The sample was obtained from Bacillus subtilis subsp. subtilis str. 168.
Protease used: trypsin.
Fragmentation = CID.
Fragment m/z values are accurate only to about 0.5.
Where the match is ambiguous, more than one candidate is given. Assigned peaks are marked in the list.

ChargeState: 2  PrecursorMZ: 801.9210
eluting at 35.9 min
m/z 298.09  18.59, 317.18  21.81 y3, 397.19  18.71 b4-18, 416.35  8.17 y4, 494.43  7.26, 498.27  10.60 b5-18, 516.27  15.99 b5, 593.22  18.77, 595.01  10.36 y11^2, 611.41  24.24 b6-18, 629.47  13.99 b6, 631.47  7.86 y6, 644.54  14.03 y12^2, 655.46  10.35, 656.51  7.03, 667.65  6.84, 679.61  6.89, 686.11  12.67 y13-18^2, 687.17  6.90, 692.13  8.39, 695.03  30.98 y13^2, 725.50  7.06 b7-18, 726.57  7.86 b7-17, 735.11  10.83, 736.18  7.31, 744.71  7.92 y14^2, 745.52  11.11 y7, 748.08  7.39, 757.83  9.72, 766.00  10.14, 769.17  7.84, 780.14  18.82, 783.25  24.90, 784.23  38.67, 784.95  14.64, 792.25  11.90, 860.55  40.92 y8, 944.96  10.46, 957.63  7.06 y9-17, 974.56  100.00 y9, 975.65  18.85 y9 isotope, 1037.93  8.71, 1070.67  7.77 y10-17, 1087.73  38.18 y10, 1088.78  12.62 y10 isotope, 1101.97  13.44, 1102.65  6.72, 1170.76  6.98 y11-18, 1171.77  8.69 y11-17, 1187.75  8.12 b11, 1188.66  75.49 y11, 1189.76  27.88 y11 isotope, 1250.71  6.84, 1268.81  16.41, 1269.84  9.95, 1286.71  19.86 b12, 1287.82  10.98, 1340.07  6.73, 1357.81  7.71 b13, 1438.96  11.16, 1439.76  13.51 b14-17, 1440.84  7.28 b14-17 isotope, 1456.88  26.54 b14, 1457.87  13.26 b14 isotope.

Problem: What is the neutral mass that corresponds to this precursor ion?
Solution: It comes to 1601.827 Da, via (m/z − 1.00728) × 2.

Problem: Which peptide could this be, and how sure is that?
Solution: DVTVTLNDNNTVAVK, 99%

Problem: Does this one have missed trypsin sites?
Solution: No site was missed.